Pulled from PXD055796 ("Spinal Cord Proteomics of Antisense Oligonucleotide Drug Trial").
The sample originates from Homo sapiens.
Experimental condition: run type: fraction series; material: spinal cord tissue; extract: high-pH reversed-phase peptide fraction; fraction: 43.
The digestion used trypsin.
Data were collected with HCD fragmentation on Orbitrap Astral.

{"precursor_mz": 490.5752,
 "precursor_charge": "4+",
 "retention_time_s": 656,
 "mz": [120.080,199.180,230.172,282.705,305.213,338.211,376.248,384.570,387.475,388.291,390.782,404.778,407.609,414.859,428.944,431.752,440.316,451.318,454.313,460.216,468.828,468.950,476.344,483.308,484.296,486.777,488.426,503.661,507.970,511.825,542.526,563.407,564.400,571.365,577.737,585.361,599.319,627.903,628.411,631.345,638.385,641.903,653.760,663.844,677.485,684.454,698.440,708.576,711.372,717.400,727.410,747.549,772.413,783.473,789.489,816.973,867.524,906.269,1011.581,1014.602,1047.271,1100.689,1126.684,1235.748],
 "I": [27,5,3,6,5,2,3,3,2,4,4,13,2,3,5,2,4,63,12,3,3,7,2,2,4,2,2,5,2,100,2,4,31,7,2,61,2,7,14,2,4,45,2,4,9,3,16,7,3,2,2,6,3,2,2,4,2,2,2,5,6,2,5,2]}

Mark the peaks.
[(120.08, "imm(F)"), (282.71, "y2^2+"), (305.21, "whole tag"), (376.25, "b1"), (404.78, "b2^2+"), (451.32, "y1"), (454.31, "b3^2+"), (511.83, "b4^2+"), (564.40, "y2"), (585.36, "b5^2+"), (641.90, "b6^2+"), (653.76, "precursor^3+"), (677.49, "y3"), (698.44, "b7^2+")]

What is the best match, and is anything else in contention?
[TMTpro]-AK[TMTpro]VDFILLK[TMTpro], 99%